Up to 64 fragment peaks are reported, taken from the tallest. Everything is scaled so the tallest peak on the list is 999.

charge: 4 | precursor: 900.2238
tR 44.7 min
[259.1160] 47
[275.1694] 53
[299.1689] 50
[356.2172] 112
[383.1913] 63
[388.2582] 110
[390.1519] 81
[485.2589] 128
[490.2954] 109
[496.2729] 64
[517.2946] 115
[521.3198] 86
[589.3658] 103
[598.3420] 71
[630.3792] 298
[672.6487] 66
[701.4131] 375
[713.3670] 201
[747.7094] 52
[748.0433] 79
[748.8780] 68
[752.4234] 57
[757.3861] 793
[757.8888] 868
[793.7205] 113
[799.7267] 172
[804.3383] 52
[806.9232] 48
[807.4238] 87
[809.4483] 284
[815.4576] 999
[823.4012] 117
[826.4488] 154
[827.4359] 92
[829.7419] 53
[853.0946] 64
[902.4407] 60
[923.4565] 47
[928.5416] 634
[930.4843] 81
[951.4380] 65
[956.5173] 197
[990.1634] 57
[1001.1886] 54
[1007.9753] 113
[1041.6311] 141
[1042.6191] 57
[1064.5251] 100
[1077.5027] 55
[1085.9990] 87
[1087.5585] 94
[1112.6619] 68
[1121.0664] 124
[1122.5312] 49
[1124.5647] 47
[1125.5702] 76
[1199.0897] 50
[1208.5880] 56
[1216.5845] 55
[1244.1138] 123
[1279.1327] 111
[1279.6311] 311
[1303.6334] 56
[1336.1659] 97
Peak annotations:
275.1694,y3
388.2582,y4
517.2946,y5
630.3792,y6
701.4131,y7
815.4576,y8
928.5416,y9
1041.6311,y10
521.3198,y10++
1112.6619,y11
1124.5647,y32+++
356.2172,b3
485.2589,b4
598.3420,b5
713.3670,b6
826.4488,b7
1007.9753,b18++
1064.5251,b19++
1121.0664,b20++
747.7094,b20+++
1279.1327,b24++
853.0946,b24+++
990.1634,b28+++
1279.6311,y25-H2O++
1199.0897,b22-H2O++
299.1689,int(INA)
748.0433,b20+++ M+1
Putative peptide: LIEELDIPVMHDDQHGTAIISSAALINALELAGK [confident]
Modified residues: none
Monoisotopic mass: 3596.8760 Da
Mass error: -2.8 ppm
Explained intensity: 50%
Cleavages seen: 18 of 33
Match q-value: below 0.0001
Neutral mass: 3596.866 Da
Order taken from the database: P8-A18, S21-A23, A32-K34
Likely co-fragmented peptide: ADVPLSEMFGYVTTLR, charge 2, m/z 899.95; its peaks: b4 383.1913, y4 490.2954, b5 496.2729, y5 589.3658, y6 752.4234, y7 809.4483, y8 956.5173, y9 1087.5585, y11 1303.6334

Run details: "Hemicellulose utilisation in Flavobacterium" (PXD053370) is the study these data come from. The sample was obtained from Flavobacterium sp. F52. The sample: strain: DSM2064 (UW101); material: whole cells; medium: minimal A medium with xyloglucan. The sample was digested using trypsin. Run on Orbitrap Fusion.